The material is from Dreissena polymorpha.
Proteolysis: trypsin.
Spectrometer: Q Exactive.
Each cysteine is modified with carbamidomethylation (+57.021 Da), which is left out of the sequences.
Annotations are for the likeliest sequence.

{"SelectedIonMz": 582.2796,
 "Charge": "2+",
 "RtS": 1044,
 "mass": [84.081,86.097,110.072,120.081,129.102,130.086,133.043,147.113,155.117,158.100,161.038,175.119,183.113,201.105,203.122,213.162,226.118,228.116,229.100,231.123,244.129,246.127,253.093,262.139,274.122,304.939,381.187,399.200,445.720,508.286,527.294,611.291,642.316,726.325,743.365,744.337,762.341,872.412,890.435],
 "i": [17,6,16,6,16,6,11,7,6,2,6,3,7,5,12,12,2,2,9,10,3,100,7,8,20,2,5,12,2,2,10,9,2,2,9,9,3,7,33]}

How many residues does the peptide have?
Residue count: 9.

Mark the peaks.
* 246.127 = a2+
* 890.435 = y7+
* 274.122 = b2+
* 84.081 = Imm-K-NH3
* 129.102 = y1-H2O+
* 110.072 = Imm-H
* 399.200 = y3+
* 133.043 = a1+
* 527.294 = y4+
* 743.365 = y6+
* 262.139 = y2+
* 253.093 = int HD
* 147.113 = y1+
* 130.086 = y1-NH3+
* 120.081 = Imm-F
* 86.097 = Imm-L/I
* 381.187 = y3-H2O+
* 244.129 = y2-H2O+
* 445.720 = y7++
* 642.316 = y5+

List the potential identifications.
CIFTDKHDK - 0.99

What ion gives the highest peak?
Ion: a2+. m/z: 246.127. Corresponds to the first 2 residues (CI), charge 1+, minus CO.

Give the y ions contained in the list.
y1, y2, y3, y4, y5, y6 and y7.